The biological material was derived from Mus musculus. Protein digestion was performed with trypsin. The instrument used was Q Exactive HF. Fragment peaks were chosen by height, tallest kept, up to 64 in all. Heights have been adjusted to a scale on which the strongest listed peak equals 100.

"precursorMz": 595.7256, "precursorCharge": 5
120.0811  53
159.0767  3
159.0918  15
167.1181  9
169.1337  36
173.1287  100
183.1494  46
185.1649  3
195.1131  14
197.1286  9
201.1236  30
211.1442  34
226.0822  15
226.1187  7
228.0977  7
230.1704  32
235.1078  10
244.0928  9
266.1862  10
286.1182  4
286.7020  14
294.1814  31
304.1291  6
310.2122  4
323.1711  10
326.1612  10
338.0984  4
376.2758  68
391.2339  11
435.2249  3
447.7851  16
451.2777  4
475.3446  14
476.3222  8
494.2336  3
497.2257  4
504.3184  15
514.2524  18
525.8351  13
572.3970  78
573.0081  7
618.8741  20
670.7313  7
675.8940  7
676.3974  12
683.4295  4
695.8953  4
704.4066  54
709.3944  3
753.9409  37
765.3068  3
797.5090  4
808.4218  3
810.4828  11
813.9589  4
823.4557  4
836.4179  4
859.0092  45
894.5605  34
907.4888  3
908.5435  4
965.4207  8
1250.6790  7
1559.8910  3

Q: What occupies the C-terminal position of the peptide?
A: Lysine (K)

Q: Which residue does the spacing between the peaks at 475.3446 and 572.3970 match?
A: With a residue mass of 97.0528, proline (P) matches the gap of 97.0524.

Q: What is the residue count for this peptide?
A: Number of residues: 25.

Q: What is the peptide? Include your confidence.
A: SLFSSAENEPPVPLVGNWRPPQPVK[+229.1629] (confident)

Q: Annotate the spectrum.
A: 173.1287 (a2) | 572.3970 (y3) | 376.2758 (y1) | 704.4066 (y10++) | 120.0811 (immonium F) | 183.1494 (int(PL-CO)) | 859.0092 (y13++) | 753.9409 (y11++) | 169.1337 (int(PV-CO)) | 211.1442 (int(PL)) | 894.5605 (y6) | 230.1704 (intact tag) | 294.1814 (int(PPV)) | 201.1236 (b2) | 618.8741 (y8++) | 514.2524 (int(GNWR)) | 447.7851 (y6++) | 159.0918 (immonium W) | 226.0822 (int(EN-H2O)) | 504.3184 (int(PPVPL)) | 195.1131 (int(PP)) | 475.3446 (y2) | 286.7020 (y3++) | 525.8351 (y7++) | 676.3974 (y9++ M+1) | 391.2339 (int(PPVP)) | 810.4828 (y12++) | 235.1078 (int(FS)) | 323.1711 (int(PPQ)) | 244.0928 (int(EN)) | 197.1286 (int(PV)) | 167.1181 (int(PP-CO)) | 965.4207 (b9) | 573.0081 (y13+++) | 226.1187 (int(PQ)) | 675.8940 (y9++) | 670.7313 (y16+++) | 310.2122 (int(VPL)) | 797.5090 (y5) | 908.5435 (y14++) | 683.4295 (y4-NH3) | 695.8953 (y10-NH3++) | 159.0767 (int(SA)) | 435.2249 (b4)

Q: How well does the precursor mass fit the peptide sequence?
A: Referenced to the computed m/z of 595.7256, the error is 0.0 ppm.

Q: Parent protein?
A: Carbonic anhydrase 3 (Ca3, P16015), residues 227 to 251.